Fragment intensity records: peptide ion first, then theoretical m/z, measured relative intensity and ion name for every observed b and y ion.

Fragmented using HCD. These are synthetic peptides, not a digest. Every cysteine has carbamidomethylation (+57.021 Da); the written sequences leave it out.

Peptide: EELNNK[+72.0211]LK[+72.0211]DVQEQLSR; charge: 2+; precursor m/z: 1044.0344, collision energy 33
175.12 521 y(1); 259.09 254 b(2); 262.15 262 y(2); 375.24 163 y(3)
503.29 270 y(4); 632.34 209 y(5); 760.39 340 y(6); 859.46 354 y(7)
974.49 873 y(8); 979.51 331 y(15)++; 1113.58 199 b(8); 1174.61 1000 y(9)
1287.69 809 y(10); 1487.81 268 y(11); 1601.85 227 y(12)

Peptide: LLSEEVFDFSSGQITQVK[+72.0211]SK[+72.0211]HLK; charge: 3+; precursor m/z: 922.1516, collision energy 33
147.11 174 y(1); 227.18 451 b(2); 260.20 123 y(2); 314.21 169 b(3)
397.26 215 y(3); 492.30 54 y(7)++; 572.29 87 b(5); 597.37 157 y(4)
606.85 86 y(9)++; 684.40 513 y(5); 755.93 85 y(12)++; 842.97 103 y(14)++
884.52 539 y(6); 916.50 76 y(15)++; 983.59 391 y(7); 1047.55 156 y(17)++
1111.65 280 y(8); 1212.69 1000 y(9); 1325.78 422 y(10); 1510.86 188 y(12)
1597.89 211 y(13); 1684.92 173 y(14)

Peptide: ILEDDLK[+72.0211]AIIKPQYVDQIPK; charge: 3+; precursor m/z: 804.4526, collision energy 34
147.11 308 y(1); 227.18 402 b(2); 244.17 1000 y(2); 586.27 111 b(5)
913.54 93 y(15)++; 970.51 95 b(8); 1087.58 545 y(9); 1093.09 89 y(18)++
1149.63 90 y(19)++; 1215.67 176 y(10); 1328.76 108 y(11)

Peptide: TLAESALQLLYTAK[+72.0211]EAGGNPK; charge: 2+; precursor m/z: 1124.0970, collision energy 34
147.11 120 y(1); 215.14 550 b(2); 244.17 1000 y(2); 286.18 282 b(3)
358.21 213 y(3); 415.22 192 b(4); 415.23 192 y(4); 472.25 548 y(5)
502.25 112 b(5); 543.29 889 y(6); 573.29 324 b(6); 672.33 408 y(7)
814.43 170 b(8); 872.45 390 y(8); 927.51 226 b(9); 943.48 507 y(9)
1044.53 812 y(10); 1207.60 890 y(11); 1320.68 673 y(12); 1433.76 416 y(13)
1561.82 248 y(14)